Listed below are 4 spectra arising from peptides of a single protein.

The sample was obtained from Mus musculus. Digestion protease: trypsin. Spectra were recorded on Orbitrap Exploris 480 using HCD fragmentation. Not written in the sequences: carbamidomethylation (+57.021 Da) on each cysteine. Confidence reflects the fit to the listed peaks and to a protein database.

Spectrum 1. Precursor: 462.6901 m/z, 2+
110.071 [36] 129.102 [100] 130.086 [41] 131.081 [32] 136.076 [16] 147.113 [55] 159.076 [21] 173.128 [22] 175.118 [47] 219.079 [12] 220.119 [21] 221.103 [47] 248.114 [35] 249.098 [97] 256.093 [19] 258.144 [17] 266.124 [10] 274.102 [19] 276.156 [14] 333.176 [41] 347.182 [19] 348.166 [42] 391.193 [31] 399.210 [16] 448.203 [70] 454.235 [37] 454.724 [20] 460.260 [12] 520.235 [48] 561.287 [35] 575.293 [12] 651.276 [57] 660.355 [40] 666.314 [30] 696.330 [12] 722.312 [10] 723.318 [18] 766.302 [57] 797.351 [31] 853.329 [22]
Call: ASDMETDR 99%
Fragment ions: 131.081 = a2 | 159.076 = b2 | 175.118 = y1 | 256.093 = b3-H2O | 274.102 = b3 | 391.193 = y3 | 520.235 = y4 | 651.276 = y5 | 766.302 = y6 | 853.329 = y7
Probable second peptide in the scan: QHVIDGEK, charge 2, m/z 463.24; its peaks: 147.113 = y1 | 266.124 = b2 | 276.156 = y2 | 333.176 = y3 | 448.203 = y4 | 561.287 = y5 | 660.355 = y6

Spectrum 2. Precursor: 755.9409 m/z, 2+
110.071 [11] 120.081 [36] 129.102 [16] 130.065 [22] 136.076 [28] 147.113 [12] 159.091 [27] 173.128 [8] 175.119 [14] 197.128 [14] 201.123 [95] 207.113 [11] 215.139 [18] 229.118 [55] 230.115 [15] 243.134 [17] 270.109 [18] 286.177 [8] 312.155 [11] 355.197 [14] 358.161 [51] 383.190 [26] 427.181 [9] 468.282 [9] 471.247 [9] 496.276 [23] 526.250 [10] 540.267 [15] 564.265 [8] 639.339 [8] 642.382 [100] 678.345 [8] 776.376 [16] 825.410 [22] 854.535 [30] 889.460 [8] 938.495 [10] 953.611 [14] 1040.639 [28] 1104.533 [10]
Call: DIELSVVLPGDILK 99%
Fragment ions: 129.102 = y1-H2O | 147.113 = y1 | 201.123 = a2 | 215.139 = internal IE-CO | 229.118 = b2 | 243.134 = internal IE | 270.109 = internal PGD | 286.177 = internal SVV | 358.161 = b3 | 383.190 = internal LPGD | 471.247 = b4 | 496.276 = internal PGDIL | 540.267 = b5-H2O | 639.339 = b6-H2O | 642.382 = y6 | 854.535 = y8 | 953.611 = y9 | 1040.639 = y10

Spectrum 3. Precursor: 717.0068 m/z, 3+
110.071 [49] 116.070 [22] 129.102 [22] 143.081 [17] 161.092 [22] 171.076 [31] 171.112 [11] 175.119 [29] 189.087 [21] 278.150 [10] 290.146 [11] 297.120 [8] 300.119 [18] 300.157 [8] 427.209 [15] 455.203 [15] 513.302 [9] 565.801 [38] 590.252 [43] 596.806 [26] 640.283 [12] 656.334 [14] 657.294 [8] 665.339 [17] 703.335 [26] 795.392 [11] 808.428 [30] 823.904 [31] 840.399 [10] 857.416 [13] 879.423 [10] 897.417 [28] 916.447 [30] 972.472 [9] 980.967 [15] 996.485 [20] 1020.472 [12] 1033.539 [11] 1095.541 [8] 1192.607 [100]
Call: STEGQGPYHPVVGHIGNEDR 99%
Fragment ions: 110.071 = immonium H | 161.092 = a2 | 171.076 = b2-H2O | 171.112 = internal IG | 175.119 = y1 | 189.087 = b2 | 290.146 = y2 | 300.119 = b3-H2O | 455.203 = internal GPYH | 590.252 = y5 | 596.806 = y11²⁺ | 656.334 = y12-H2O²⁺ | 665.339 = y12²⁺ | 703.335 = y6 | 795.392 = y14²⁺ | 823.904 = y15²⁺ | 840.399 = y7 | 897.417 = y8 | 916.447 = y17²⁺ | 980.967 = y18²⁺ | 996.485 = y9 | 1192.607 = y11

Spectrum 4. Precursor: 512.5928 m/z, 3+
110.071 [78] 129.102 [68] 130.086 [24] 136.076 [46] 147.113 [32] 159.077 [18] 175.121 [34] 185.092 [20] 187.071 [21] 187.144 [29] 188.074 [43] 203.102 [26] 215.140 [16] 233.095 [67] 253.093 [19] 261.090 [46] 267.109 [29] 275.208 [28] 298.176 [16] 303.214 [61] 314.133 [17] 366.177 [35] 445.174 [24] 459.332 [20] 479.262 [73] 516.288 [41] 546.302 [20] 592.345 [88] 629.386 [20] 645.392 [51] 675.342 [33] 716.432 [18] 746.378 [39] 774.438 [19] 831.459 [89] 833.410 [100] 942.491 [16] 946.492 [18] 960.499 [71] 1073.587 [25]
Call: METTIEGEGEALKK 99%
Fragment ions: 129.102 = y1-H2O | 130.086 = y1-NH3 | 147.113 = y1 | 233.095 = a2 | 261.090 = b2 | 275.208 = y2 | 445.174 = b4-H2O | 459.332 = y4 | 645.392 = y6 | 774.438 = y7 | 831.459 = y8 | 942.491 = y9-H2O | 960.499 = y9 | 1073.587 = y10
Probable second peptide in the scan: HEVLLISAEQDKR, charge 3, m/z 513.28; its peaks: 175.121 = y1 | 267.109 = b2 | 303.214 = y2 | 366.177 = b3 | 479.262 = b4 | 546.302 = y4 | 592.345 = b5 | 675.342 = y5 | 746.378 = y6 | 833.410 = y7 | 946.492 = y8

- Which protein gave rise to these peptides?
  Cordon-bleu protein-like 1 (Cobll1, Q3UMF0).

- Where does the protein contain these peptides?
  DIELSVVLPGDILK (101-114), STEGQGPYHPVVGHIGNEDR (563-582), METTIEGEGEALKK (622-635), ASDMETDR (636-643).

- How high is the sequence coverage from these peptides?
  4% of the sequence (56 out of 1273 residues).